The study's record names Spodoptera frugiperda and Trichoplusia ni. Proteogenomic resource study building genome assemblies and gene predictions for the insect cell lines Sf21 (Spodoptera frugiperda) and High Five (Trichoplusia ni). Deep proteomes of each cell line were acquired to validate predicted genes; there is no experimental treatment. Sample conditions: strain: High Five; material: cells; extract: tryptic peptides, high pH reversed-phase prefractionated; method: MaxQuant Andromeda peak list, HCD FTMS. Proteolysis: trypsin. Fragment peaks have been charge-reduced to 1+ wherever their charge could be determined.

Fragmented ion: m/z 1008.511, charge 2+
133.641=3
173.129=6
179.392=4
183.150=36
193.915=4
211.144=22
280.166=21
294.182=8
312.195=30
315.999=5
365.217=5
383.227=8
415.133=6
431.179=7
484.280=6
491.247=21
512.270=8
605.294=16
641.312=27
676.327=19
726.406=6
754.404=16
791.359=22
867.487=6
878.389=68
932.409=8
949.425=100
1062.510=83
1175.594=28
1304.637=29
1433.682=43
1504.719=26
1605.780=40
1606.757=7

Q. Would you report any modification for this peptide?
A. No.

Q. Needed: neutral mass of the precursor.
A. From (m/z − 1.00728) × 2 we get 2015.007 Da.

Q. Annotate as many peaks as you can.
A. 173.129 is a2, 183.150 is internal PI-CO, 211.144 is internal PI, 280.166 is b3-H2O, 294.182 is internal TPI-H2O, 312.195 is internal TPI, 383.227 is internal PITA, 431.179 is internal TAEE, 491.247 is y4, 512.270 is internal PITAE, 605.294 is y5, 641.312 is internal PITAEE, 676.327 is y6, 791.359 is y7, 878.389 is y8, 949.425 is y9, 1062.510 is y10, 1175.594 is y11, 1304.637 is y12, 1433.682 is y13, 1504.719 is y14, 1605.780 is y15

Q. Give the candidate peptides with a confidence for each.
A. VTPITAEELLASDANSQEK
Estimated confidence: 99%

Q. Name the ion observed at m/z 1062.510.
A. At m/z 1062.510 the ion is y10, which denotes the last 10 residues (LASDANSQEK), charge 1+.

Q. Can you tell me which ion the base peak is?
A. That peak, m/z 949.425, is y9: the last 9 residues (ASDANSQEK), charge 1+.

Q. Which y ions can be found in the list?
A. y4, y5, y6, y7, y8, y9, y10, y11, y12, y13, y14 and y15.

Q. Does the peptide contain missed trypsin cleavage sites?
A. It has none.